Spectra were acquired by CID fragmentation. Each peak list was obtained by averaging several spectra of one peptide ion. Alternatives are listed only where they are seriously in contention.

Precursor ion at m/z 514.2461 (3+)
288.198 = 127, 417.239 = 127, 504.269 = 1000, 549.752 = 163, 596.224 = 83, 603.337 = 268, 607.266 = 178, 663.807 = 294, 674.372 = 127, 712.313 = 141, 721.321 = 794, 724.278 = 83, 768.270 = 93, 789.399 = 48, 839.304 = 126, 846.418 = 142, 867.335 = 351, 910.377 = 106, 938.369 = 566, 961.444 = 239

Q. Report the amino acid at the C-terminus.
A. Arginine [R].

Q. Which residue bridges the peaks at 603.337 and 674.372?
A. It works out to 71.035, which fits alanine (A) (residue mass 71.037).

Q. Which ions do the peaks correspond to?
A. 288.198 -> y2 +LR; 417.239 -> y3 +E; 504.269 -> y4 +S; 603.337 -> y5 +V; 674.372 -> y6 +A; 789.399 -> y7 +D; 846.418 -> y8 +G; 961.444 -> y9 +N[Deamidated]; 549.752 -> y10 2+ +H; 607.266 -> y11 2+ +D; 663.807 -> y12 2+ +L; 721.321 -> y13 2+ +D; 867.335 -> b8; 938.369 -> b9 +A; 712.313 -> y13-H2O 2+; 910.377 -> a9

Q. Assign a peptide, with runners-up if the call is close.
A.
1. VDLDHN[Deamidated]GDAVSELR: secure

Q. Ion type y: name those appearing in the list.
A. y2, y3, y4, y5, y6, y7, y8, y9, y10, y11, y12 and y13.

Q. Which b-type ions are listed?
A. b8 and b9.

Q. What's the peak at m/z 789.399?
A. m/z: 789.399 | Ion: y7 | Description: the last 7 residues (DAVSELR), charge 1+

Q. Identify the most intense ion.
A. It is y4 at m/z 504.269: the last 4 residues (SELR), charge 1+.